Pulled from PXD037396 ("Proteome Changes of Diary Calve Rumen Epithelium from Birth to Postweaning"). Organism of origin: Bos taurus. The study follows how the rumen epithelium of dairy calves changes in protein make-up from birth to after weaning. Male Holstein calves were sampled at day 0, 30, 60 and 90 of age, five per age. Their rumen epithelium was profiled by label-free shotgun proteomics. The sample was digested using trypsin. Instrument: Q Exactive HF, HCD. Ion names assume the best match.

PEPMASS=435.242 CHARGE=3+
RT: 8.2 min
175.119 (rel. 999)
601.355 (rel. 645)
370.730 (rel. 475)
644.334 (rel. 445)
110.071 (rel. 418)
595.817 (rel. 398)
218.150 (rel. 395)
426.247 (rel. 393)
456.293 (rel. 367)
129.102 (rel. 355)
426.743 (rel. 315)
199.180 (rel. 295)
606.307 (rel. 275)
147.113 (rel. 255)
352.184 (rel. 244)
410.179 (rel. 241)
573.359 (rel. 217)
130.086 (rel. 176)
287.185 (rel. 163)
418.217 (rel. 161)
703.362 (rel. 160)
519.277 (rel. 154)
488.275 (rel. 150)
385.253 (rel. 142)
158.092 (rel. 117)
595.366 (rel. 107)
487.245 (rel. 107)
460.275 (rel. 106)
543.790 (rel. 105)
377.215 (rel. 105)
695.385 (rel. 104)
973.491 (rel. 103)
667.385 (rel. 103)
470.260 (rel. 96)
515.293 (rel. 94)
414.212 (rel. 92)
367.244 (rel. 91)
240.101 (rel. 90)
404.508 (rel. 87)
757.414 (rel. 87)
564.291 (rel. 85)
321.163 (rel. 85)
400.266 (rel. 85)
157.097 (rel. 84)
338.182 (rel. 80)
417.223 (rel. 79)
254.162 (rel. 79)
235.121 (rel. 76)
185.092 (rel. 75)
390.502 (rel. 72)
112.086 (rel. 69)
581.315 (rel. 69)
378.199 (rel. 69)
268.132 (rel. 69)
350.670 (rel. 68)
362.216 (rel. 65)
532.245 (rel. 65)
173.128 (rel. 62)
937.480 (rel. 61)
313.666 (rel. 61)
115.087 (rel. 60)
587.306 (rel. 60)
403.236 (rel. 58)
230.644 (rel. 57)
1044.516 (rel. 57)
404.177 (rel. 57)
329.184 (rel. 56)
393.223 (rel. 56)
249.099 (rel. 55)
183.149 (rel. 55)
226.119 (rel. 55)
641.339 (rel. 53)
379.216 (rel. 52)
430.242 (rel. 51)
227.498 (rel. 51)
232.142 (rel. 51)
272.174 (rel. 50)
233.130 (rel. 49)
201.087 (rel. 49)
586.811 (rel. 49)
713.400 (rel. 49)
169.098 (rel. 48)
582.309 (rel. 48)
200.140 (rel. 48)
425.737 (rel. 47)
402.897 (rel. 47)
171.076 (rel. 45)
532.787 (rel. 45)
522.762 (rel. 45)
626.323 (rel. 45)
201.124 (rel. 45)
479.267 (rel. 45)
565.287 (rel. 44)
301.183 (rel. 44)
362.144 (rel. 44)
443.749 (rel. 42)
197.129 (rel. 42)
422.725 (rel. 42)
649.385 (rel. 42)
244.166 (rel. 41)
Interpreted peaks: 147.113 is y1 +K | 218.150 is y2 +A | 519.277 is y5 +TAE | 606.307 is y6 +S | 703.362 is y7 +P | 352.184 is y7(2+) | 937.480 is y9 +PH | 595.817 is y11(2+) +PR | 367.244 is b3 +IPR | 601.355 is b5 +PH | 301.183 is b5(2+) | 393.223 is b7(2+) +PS | 443.749 is b8(2+) +T | 479.267 is b9(2+) +A | 543.790 is b10(2+) +E | 129.102 is y1-H2O | 130.086 is y1-NH3 | 200.140 is y2-H2O | 201.124 is y2-NH3 | 329.184 is y3-H2O | 586.811 is y11-H2O(2+) | 587.306 is y11-NH3(2+) | 175.119 is b3-H2O(2+) | 470.260 is b9-H2O(2+) | 183.149 is a2 | 573.359 is a5 | 488.275 is internal-PRPH | 110.071 is imm. H | 112.086 is imm. R-NH3
Matches:
#1 IPRPHPSTAEAK | 0.99
Modified residues: none
Formula: C57H94N18O17
Backbone bonds with an ion: 9 of 11
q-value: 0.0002
Protein match: La ribonucleoprotein 4 (LARP4, F1MHD9)
Precursor neutral mass: 1302.704 Da